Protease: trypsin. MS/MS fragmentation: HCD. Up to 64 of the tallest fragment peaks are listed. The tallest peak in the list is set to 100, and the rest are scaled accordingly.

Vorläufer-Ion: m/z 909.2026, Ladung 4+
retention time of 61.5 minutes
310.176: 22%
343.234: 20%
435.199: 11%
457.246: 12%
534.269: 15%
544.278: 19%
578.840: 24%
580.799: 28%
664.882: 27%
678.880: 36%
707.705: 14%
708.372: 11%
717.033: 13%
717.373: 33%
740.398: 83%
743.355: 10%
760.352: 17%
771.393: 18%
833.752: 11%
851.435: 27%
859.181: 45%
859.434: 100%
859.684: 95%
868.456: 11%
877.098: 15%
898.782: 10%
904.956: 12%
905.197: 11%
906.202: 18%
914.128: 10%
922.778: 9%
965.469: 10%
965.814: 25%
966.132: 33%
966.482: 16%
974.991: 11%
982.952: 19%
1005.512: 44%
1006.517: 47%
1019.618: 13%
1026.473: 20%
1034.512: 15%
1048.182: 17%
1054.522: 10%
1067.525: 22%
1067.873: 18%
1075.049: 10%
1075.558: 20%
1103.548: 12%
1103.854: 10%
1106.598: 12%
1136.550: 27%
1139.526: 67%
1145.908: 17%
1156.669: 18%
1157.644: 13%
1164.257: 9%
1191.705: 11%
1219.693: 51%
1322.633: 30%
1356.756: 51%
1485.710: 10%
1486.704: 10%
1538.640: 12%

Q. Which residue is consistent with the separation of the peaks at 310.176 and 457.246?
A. Gap: 147.070 | Match: phenylalanine (F) | Residue mass: 147.068

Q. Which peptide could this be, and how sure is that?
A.
#1 AEPHVLGRVFIHPESPSTGHYWMHQPVSFYK | high, 99%

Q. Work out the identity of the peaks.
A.
310.176	y2
435.199	b4
457.246	y3
534.269	b5
544.278	y4
678.880	b12++
717.033	b20+++
740.398	y6
743.355	y11++
771.393	b21+++
851.435	y7-NH3
859.181	y29++++
859.434	y29++++ iso1
859.684	y29++++ iso2
868.456	y7
877.098	b23+++
904.956	prec-NH3++++
922.778	b24+++
965.469	b25+++
982.952	y16++
1005.512	y8
1006.517	b19++
1026.473	y17++
1075.049	b20++
1075.558	b20++ iso1
1106.598	b10
1136.550	y9
1139.526	y19++
1191.705	a11
1219.693	b11
1322.633	y10
1356.756	b12
1485.710	y11
1486.704	y11 iso1